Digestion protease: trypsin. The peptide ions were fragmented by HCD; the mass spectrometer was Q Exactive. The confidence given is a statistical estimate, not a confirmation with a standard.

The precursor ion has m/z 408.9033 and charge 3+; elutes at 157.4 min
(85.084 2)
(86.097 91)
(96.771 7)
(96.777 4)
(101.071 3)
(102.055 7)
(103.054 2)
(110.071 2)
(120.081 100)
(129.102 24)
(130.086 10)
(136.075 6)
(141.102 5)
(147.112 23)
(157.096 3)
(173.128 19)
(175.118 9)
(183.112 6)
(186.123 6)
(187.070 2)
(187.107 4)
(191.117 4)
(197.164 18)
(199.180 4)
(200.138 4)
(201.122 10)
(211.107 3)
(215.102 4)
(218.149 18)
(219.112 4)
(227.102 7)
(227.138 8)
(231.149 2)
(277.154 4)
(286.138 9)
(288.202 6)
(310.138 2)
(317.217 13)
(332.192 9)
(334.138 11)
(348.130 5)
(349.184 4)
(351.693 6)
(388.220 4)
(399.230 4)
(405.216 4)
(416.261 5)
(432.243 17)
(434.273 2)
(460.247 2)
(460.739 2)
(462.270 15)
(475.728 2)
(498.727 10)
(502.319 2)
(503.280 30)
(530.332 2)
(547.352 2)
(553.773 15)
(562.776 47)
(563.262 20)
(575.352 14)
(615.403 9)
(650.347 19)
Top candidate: (+57.02)-KYLLFADVAK
Confidence in the match: tentative
Alternative assignments: K(+57.02)YLLFADVAK, speculative
These differ only in where the modification sits.
Neutral mass: 1223.688 Da
Peaks accounted for (top candidate): 86.097 imm L/I, 120.081 imm F, 129.102 y1-H2O, 130.086 y1-NH3, 136.075 imm Y, 147.112 y1, 186.123 b1, 187.070 internal AD, 187.107 internal DV-CO, 191.117 internal FA-CO, 200.138 y2-H2O, 201.122 y2-NH3, 215.102 internal DV, 218.149 y2, 219.112 internal FA, 277.154 internal YL, 286.138 internal ADV, 317.217 y3, 334.138 internal FAD, 349.184 b2, 432.243 y4, 434.273 a3, 462.270 b3, 503.280 y5, 575.352 b4, 650.347 y6